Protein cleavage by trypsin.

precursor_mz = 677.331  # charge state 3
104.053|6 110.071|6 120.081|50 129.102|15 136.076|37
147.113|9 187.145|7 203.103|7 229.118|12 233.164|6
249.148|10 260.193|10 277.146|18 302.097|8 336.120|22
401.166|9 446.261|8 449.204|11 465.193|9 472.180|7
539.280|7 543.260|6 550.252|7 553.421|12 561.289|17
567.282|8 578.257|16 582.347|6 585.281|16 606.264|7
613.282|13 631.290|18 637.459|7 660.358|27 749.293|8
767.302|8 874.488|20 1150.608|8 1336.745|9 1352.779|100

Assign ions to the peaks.
immonium F at 120.081, immonium Y at 136.076, y6 at 660.358, y8 at 874.488, y5 at 561.289, y1-18 at 129.102, int VDGE at 401.166, y1 at 147.113, int DGE at 302.097, b6 at 767.302, y10 at 1150.608, b6-18 at 749.293, y4 at 446.261, immonium M at 104.053

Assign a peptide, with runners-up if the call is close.
1. ENYTQMIFETIVDGEIK (firm)

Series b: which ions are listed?
b6.

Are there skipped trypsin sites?
Missed cleavages: none.

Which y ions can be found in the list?
y1, y4, y5, y6, y8 and y10.

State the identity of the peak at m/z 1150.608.
That peak, m/z 1150.608, is y10: the last 10 residues (FETIVDGEIK), charge 1+.